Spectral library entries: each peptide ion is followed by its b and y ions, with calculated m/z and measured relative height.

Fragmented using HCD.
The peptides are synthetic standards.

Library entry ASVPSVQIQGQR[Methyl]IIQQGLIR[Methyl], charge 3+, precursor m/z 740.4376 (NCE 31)
x = 159.0764 y = 20 ion = b2,
x = 189.1346 y = 20 ion = y1,
x = 600.3828 y = 10 ion = y5,
x = 655.4068 y = 130 ion = y11^2,
x = 719.4361 y = 150 ion = y12^2,
x = 728.4413 y = 20 ion = y6,
x = 775.9781 y = 170 ion = y13^2,
x = 840.0074 y = 280 ion = y14^2,
x = 841.5254 y = 10 ion = y7,
x = 889.5416 y = 140 ion = y15^2,
x = 933.0576 y = 210 ion = y16^2,
x = 981.5840 y = 999 ion = y17^2,
x = 1031.1182 y = 20 ion = y18^2

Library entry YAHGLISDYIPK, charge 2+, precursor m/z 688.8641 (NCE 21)
x = 147.1128 y = 20 ion = y1,
x = 235.1077 y = 20 ion = b2,
x = 244.1656 y = 639 ion = y2,
x = 357.2496 y = 20 ion = y3,
x = 372.1666 y = 220 ion = b3,
x = 429.1881 y = 50 ion = b4,
x = 520.3130 y = 90 ion = y4,
x = 542.2722 y = 120 ion = b5,
x = 571.8138 y = 999 ion = y10^2,
x = 607.3324 y = 70 ion = y11^2,
x = 615.8113 y = 10 ion = b11^2,
x = 635.3399 y = 20 ion = y5,
x = 655.3562 y = 90 ion = b6,
x = 722.3719 y = 90 ion = y6,
x = 742.3882 y = 20 ion = b7,
x = 835.4560 y = 100 ion = y7,
x = 857.4152 y = 80 ion = b8,
x = 948.5400 y = 40 ion = y8,
x = 1005.5615 y = 170 ion = y9,
x = 1020.4785 y = 60 ion = b9,
x = 1133.5626 y = 290 ion = b10,
x = 1142.6205 y = 10 ion = y10

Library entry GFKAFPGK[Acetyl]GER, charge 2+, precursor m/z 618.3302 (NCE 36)
x = 175.1190 y = 90 ion = y1,
x = 205.0972 y = 40 ion = b2,
x = 333.1921 y = 30 ion = b3,
x = 361.1830 y = 30 ion = y3,
x = 404.2292 y = 260 ion = b4,
x = 416.7192 y = 20 ion = y7^2,
x = 516.2853 y = 60 ion = y9^2,
x = 531.2885 y = 20 ion = y4,
x = 551.2977 y = 70 ion = b5,
x = 588.3100 y = 80 ion = y5,
x = 685.3628 y = 999 ion = y6,
x = 832.4312 y = 480 ion = y7,
x = 903.4683 y = 649 ion = y8,
x = 1031.5632 y = 80 ion = y9

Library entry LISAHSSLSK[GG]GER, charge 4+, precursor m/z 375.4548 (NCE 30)
x = 175.1190 y = 210 ion = y1,
x = 227.1754 y = 80 ion = b2,
x = 302.1641 y = 20 ion = y4^2,
x = 304.1616 y = 70 ion = y2,
x = 345.6801 y = 30 ion = y5^2,
x = 361.1830 y = 999 ion = y3,
x = 424.8812 y = 30 ion = y11^3,
x = 557.7836 y = 100 ion = y9^2,
x = 593.3022 y = 20 ion = y10^2,
x = 603.3209 y = 100 ion = y4,
x = 636.8182 y = 130 ion = y11^2,
x = 690.3529 y = 160 ion = y5,
x = 696.3675 y = 40 ion = b7,
x = 803.4370 y = 30 ion = y6,
x = 890.4690 y = 40 ion = y7,
x = 977.5010 y = 100 ion = y8

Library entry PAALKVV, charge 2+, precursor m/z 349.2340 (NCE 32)
x = 118.0863 y = 170 ion = y1,
x = 169.0972 y = 440 ion = b2,
x = 217.1547 y = 100 ion = y2,
x = 240.1343 y = 999 ion = b3,
x = 241.1603 y = 20 ion = b5^2,
x = 290.6945 y = 130 ion = b6^2,
x = 345.2496 y = 190 ion = y3,
x = 353.2183 y = 320 ion = b4,
x = 458.3337 y = 40 ion = y4,
x = 481.3133 y = 110 ion = b5,
x = 529.3708 y = 30 ion = y5,
x = 580.3817 y = 40 ion = b6,
x = 600.4079 y = 80 ion = y6

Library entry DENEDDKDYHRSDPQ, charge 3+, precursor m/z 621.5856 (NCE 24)
x = 147.0764 y = 71 ion = y1,
x = 244.1292 y = 585 ion = y2,
x = 245.0768 y = 212 ion = b2,
x = 359.1198 y = 40 ion = b3,
x = 370.1777 y = 30 ion = y6^2,
x = 451.7094 y = 373 ion = y7^2,
x = 488.1623 y = 20 ion = b4,
x = 509.2229 y = 10 ion = y8^2,
x = 573.2703 y = 61 ion = y9^2,
x = 602.2892 y = 40 ion = y5,
x = 603.1893 y = 20 ion = b5,
x = 630.7838 y = 61 ion = y10^2,
x = 688.2973 y = 172 ion = y11^2,
x = 709.2844 y = 20 ion = b11^2,
x = 718.2162 y = 20 ion = b6,
x = 739.3482 y = 30 ion = y6,
x = 752.8186 y = 161 ion = y12^2,
x = 809.8400 y = 494 ion = y13^2,
x = 810.3138 y = 999 ion = b13^2,
x = 858.8403 y = 91 ion = b14^2,
x = 902.4115 y = 20 ion = y7,
x = 961.3381 y = 172 ion = b8,
x = 1017.4385 y = 10 ion = y8

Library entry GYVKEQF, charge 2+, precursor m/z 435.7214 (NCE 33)
x = 166.0863 y = 999 ion = y1,
x = 221.0921 y = 599 ion = b2,
x = 294.1448 y = 210 ion = y2,
x = 320.1605 y = 80 ion = b3,
x = 423.1874 y = 120 ion = y3,
x = 551.2824 y = 549 ion = y4,
x = 577.2980 y = 150 ion = b5,
x = 650.3508 y = 599 ion = y5,
x = 705.3566 y = 90 ion = b6

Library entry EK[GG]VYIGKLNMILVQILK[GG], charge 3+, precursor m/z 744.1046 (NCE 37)
x = 261.1557 y = 999 ion = y1,
x = 372.1878 y = 160 ion = b2,
x = 374.2398 y = 609 ion = y2,
x = 471.2562 y = 160 ion = b3,
x = 487.3239 y = 80 ion = y3,
x = 580.3271 y = 30 ion = b9^2,
x = 615.3824 y = 30 ion = y4,
x = 634.3195 y = 40 ion = b4,
x = 645.8474 y = 80 ion = b10^2,
x = 702.3894 y = 100 ion = b11^2,
x = 747.4036 y = 80 ion = b5,
x = 758.9315 y = 60 ion = b12^2,
x = 804.4250 y = 40 ion = b6,
x = 932.5200 y = 20 ion = b7,
x = 1045.6040 y = 20 ion = b8,
x = 1159.6470 y = 50 ion = b9,
x = 1290.6875 y = 30 ion = b10

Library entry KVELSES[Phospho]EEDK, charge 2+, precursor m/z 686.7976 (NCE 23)
x = 147.1128 y = 70 ion = y1,
x = 228.1707 y = 80 ion = b2,
x = 262.1397 y = 110 ion = y2,
x = 357.2133 y = 70 ion = b3,
x = 391.1823 y = 30 ion = y3,
x = 470.2973 y = 70 ion = b4,
x = 520.2249 y = 30 ion = y4,
x = 557.3293 y = 30 ion = b5,
x = 686.3719 y = 999 ion = b6,
x = 903.2979 y = 100 ion = y7,
x = 1016.3820 y = 150 ion = y8,
x = 1111.4554 y = 110 ion = b9,
x = 1145.4246 y = 140 ion = y9,
x = 1226.4824 y = 80 ion = b10,
x = 1244.4930 y = 140 ion = y10

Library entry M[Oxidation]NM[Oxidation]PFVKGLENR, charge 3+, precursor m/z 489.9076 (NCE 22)
x = 262.0856 y = 154 ion = b2,
x = 289.1619 y = 77 ion = y2,
x = 358.7061 y = 307 ion = y6^2,
x = 409.1210 y = 154 ion = b3,
x = 418.2045 y = 77 ion = y3,
x = 530.3009 y = 999 ion = y9^2,
x = 588.3100 y = 307 ion = y5,
x = 603.8186 y = 461 ion = y10^2,
x = 660.8401 y = 307 ion = y11^2,
x = 752.3106 y = 77 ion = b6

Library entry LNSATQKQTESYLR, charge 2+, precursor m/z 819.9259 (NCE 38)
x = 175.1190 y = 470 ion = y1,
x = 228.1343 y = 559 ion = b2,
x = 288.2030 y = 130 ion = y2,
x = 315.1663 y = 300 ion = b3,
x = 386.2034 y = 50 ion = b4,
x = 451.2664 y = 80 ion = y3,
x = 487.2511 y = 20 ion = b5,
x = 512.7747 y = 90 ion = y8^2,
x = 538.2984 y = 519 ion = y4,
x = 627.3279 y = 60 ion = y10^2,
x = 662.8464 y = 20 ion = y11^2,
x = 667.3409 y = 220 ion = y5,
x = 706.3624 y = 110 ion = y12^2,
x = 743.4046 y = 20 ion = b7,
x = 763.3839 y = 70 ion = y13^2,
x = 768.3887 y = 689 ion = y6,
x = 871.4632 y = 20 ion = b8,
x = 896.4472 y = 999 ion = y7,
x = 1024.5422 y = 759 ion = y8,
x = 1152.6007 y = 410 ion = y9,
x = 1253.6484 y = 460 ion = y10,
x = 1324.6855 y = 120 ion = y11,
x = 1411.7175 y = 160 ion = y12

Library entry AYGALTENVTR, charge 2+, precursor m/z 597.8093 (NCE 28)
x = 175.1190 y = 40 ion = y1,
x = 235.1077 y = 270 ion = b2,
x = 276.1666 y = 70 ion = y2,
x = 292.1292 y = 480 ion = b3,
x = 360.1878 y = 30 ion = y6^2,
x = 363.1663 y = 240 ion = b4,
x = 375.2350 y = 30 ion = y3,
x = 416.7298 y = 50 ion = y7^2,
x = 476.2504 y = 80 ion = b5,
x = 480.7591 y = 30 ion = y9^2,
x = 489.2780 y = 120 ion = y4,
x = 562.2908 y = 80 ion = y10^2,
x = 577.2980 y = 20 ion = b6,
x = 618.3206 y = 250 ion = y5,
x = 719.3682 y = 869 ion = y6,
x = 832.4523 y = 599 ion = y7,
x = 903.4894 y = 150 ion = y8,
x = 960.5109 y = 999 ion = y9

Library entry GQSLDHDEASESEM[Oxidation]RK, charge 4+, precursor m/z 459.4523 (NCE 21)
x = 186.0873 y = 110 ion = b2,
x = 333.6656 y = 20 ion = y5^2,
x = 445.5262 y = 20 ion = y11^3,
x = 477.2215 y = 10 ion = y8^2,
x = 483.8685 y = 50 ion = y12^3,
x = 521.5632 y = 70 ion = y13^3,
x = 550.5739 y = 999 ion = y14^3,
x = 599.2562 y = 20 ion = y10^2,
x = 667.7857 y = 10 ion = y11^2,
x = 725.2992 y = 30 ion = y12^2

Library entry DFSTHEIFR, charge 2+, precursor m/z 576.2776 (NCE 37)
x = 175.1190 y = 370 ion = y1,
x = 263.1026 y = 370 ion = b2,
x = 322.1874 y = 222 ion = y2,
x = 350.1347 y = 74 ion = b3,
x = 351.1901 y = 870 ion = y5^2,
x = 401.7140 y = 222 ion = y6^2,
x = 435.2714 y = 481 ion = y3,
x = 445.2299 y = 222 ion = y7^2,
x = 518.7642 y = 92 ion = y8^2,
x = 564.3140 y = 999 ion = y4,
x = 588.2413 y = 37 ion = b5,
x = 701.3729 y = 851 ion = y5,
x = 717.2839 y = 92 ion = b6,
x = 802.4206 y = 481 ion = y6,
x = 830.3679 y = 37 ion = b7,
x = 889.4526 y = 962 ion = y7